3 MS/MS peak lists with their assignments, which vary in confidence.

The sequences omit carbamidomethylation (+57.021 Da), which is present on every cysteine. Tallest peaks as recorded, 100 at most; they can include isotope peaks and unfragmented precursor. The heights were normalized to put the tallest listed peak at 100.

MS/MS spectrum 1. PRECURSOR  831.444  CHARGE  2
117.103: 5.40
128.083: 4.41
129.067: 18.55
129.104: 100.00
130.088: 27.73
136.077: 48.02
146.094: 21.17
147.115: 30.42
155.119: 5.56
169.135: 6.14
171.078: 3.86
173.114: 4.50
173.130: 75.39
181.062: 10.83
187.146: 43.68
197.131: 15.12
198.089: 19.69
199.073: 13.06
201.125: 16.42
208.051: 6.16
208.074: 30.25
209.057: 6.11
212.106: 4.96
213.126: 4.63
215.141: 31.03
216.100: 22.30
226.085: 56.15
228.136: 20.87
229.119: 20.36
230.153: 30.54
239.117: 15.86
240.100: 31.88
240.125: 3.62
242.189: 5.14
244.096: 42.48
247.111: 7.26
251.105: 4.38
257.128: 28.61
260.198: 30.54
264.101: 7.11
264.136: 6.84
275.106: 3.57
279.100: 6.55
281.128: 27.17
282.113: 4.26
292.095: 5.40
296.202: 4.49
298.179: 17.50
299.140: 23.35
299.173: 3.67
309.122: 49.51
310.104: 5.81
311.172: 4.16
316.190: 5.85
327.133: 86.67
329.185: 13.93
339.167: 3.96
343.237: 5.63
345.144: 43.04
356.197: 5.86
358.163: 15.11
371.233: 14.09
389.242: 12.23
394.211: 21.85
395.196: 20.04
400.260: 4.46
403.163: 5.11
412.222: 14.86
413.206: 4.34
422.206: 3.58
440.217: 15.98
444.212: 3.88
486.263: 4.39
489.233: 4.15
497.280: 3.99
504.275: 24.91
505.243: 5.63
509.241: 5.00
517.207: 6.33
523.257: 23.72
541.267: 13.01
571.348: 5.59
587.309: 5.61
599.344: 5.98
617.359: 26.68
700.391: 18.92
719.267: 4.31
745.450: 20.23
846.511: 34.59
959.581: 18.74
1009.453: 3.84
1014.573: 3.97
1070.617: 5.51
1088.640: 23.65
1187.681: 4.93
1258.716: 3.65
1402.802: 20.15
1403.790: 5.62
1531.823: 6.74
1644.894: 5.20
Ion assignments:
| m/z | ion |
|---|---|
| 147.115 | y1 |
| 260.198 | y2 |
| 389.242 | y3 |
| 504.275 | y4 |
| 617.359 | y5 |
| 244.096 | b2 |
| 517.207 | b4 |
| 129.104 | y1-18 |
| 130.088 | y1-17 |
| 242.189 | y2-18 |
| 371.233 | y3-18 |
| 486.263 | y4-18 |
| 599.344 | y5-18 |
| 700.391 | y6-18 |
| 1014.573 | y9-18 |
| 226.085 | b2-18 |
| 216.100 | a2 |
| 358.163 | int LN[Deamidated]E |
Candidate peptides:
1. DQSWLSKVTLN[Deamidated]EIK (secure)

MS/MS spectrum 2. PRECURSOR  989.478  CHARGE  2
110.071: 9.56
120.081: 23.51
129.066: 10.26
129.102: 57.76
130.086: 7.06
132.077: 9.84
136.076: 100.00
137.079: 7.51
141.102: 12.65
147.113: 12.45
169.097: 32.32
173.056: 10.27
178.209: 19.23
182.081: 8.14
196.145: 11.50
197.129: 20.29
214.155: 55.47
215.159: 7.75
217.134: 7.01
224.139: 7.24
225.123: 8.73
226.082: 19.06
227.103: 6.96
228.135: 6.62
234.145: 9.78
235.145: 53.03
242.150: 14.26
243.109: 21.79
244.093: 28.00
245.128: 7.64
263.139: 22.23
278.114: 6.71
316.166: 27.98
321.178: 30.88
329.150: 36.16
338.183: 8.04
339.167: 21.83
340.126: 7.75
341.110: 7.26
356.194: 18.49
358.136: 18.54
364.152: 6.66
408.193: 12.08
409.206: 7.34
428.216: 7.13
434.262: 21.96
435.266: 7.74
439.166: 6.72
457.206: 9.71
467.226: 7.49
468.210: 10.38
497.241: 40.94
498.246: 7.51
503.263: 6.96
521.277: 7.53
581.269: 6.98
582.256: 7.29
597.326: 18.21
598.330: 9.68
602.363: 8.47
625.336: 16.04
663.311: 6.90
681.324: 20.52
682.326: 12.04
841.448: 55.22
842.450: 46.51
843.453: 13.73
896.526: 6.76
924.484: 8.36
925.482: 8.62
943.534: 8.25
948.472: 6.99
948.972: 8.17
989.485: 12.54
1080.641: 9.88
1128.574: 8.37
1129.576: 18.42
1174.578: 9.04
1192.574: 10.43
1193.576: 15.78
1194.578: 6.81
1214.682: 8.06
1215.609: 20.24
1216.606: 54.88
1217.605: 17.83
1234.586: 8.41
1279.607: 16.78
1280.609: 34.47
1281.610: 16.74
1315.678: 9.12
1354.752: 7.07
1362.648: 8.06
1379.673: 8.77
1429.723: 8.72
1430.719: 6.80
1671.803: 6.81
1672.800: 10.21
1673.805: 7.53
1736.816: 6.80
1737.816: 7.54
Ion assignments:
| m/z | ion |
|---|---|
| 147.113 | y1 |
| 234.145 | y2 |
| 321.178 | y3 |
| 434.262 | y4 |
| 597.326 | y5 |
| 841.448 | y7 |
| 1192.574 | y10 |
| 1279.607 | y11 |
| 242.150 | b2 |
| 356.194 | b3 |
| 129.102 | y1-18 |
| 130.086 | y1-17 |
| 924.484 | y8-64 |
| 1128.574 | y10-64 |
| 1215.609 | y11-64 |
| 1671.803 | y15-64 |
| 224.139 | b2-18 |
| 225.123 | b2-17 |
| 338.183 | b3-18 |
| 339.167 | b3-17 |
| 467.226 | b4-18 |
| 468.210 | b4-17 |
| 581.269 | b5-18 |
| 582.256 | b5-17 |
| 681.324 | b6-17 |
| 214.155 | a2 |
| 340.126 | int NEN-18 |
| 358.136 | int NEN |
| 408.193 | int PFY |
| 439.166 | int SGFM[Oxidation] |
| 457.206 | int NENV |
| 521.277 | int PFYL |
| 120.081 | imm(F) |
| 136.076 | imm(Y) |
| 137.079 | imm(Y) iso1 |
| 215.159 | a2 iso1 |
| 435.266 | y4 iso1 |
| 598.330 | y5 iso1 |
| 682.326 | b6-17 iso1 |
| 842.450 | y7 iso1 |
| 843.453 | y7 iso2 |
| 925.482 | y8-64 iso1 |
| 1129.576 | y10-64 iso1 |
| 1193.576 | y10 iso1 |
| 1194.578 | y10 iso2 |
| 1216.606 | y11-64 iso1 |
| 1217.605 | y11-64 iso2 |
| 1280.609 | y11 iso1 |
| 1281.610 | y11 iso2 |
| 1672.800 | y15-64 iso1 |
| 1673.805 | y15-64 iso2 |
Candidate peptides:
1. QINENVSGFM[Oxidation]PFYLSSK selected as M+1 (probable)

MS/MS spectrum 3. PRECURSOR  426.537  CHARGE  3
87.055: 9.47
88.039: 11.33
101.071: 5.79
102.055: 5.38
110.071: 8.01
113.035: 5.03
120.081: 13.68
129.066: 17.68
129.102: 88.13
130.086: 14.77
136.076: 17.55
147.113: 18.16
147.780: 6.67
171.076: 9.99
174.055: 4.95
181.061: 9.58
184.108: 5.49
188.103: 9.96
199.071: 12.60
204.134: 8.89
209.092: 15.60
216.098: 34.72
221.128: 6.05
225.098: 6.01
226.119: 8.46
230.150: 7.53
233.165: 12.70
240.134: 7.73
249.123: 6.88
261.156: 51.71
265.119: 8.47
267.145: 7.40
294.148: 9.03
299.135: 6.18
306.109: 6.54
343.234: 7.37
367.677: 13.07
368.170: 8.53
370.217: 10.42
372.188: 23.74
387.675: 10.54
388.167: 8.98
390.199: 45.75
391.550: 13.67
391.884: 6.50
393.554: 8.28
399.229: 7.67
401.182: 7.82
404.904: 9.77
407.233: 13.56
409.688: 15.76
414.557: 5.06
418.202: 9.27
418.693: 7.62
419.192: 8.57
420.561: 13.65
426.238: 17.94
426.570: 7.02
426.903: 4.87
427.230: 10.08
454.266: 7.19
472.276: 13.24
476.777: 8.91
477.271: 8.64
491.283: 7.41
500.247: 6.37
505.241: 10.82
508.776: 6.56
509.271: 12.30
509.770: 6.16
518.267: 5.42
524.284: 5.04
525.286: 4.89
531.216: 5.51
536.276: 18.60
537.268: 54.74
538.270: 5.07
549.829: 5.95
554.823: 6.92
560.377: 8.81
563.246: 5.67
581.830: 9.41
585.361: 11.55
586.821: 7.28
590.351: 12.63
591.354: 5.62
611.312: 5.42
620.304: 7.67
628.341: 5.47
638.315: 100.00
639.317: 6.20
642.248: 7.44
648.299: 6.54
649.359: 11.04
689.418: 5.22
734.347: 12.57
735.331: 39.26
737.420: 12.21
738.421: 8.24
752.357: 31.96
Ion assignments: nothing assigned
Candidate peptides: unknown

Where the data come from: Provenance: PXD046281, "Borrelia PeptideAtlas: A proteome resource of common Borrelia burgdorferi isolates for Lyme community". The sample derives from Borreliella burgdorferi. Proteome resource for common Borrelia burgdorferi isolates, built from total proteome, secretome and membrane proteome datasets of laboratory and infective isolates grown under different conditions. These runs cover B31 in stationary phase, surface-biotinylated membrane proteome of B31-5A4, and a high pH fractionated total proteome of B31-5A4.